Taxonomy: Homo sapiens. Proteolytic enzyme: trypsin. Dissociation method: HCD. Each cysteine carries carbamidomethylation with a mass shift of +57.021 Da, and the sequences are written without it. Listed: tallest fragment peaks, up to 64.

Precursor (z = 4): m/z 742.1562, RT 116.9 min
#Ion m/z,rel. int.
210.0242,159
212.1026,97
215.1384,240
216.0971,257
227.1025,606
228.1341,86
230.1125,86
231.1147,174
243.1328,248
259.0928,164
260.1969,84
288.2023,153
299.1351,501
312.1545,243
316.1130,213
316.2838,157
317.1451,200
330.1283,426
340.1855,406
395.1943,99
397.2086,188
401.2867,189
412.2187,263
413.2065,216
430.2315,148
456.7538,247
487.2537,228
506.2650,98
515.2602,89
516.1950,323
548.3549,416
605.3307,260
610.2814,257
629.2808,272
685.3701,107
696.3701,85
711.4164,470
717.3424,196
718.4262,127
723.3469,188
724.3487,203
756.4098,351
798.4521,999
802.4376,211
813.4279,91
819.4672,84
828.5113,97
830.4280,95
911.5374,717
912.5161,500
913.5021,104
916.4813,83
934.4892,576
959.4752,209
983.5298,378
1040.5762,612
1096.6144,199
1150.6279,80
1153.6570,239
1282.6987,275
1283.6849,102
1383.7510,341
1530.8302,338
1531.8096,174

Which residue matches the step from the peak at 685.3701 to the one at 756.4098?
Taking the difference yields 71.0397, in agreement with alanine (A), residue mass 71.0371.

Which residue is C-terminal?
Arginine, symbol R.

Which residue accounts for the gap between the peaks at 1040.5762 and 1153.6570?
Delta = 113.0808; match: leucine or isoleucine (L/I) (residue mass 113.0841).

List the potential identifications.
MVGQVLGAVGALPEIFTELEISYFLLR (99%)

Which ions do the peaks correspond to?
  288.2023 y2
  401.2867 y3
  548.3549 y4
  711.4164 y5
  798.4521 y6
  911.5374 y7
  1040.5762 y8
  1153.6570 y9
  1282.6987 y10
  1383.7510 y11
  1530.8302 y12
  231.1147 b2
  515.2602 b5
  685.3701 b7
  756.4098 b8
  983.5298 b11
  1096.6144 b12
  228.1341 int. GAV
  340.1855 int. LPE
  487.2537 int. PEIF
  717.3424 int. PEIFTE

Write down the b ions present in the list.
b2, b5, b7, b8, b11 and b12.

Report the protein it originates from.
Eukaryotic translation initiation factor 2 subunit 3 (EIF2S3, P41091), residues 353 to 379.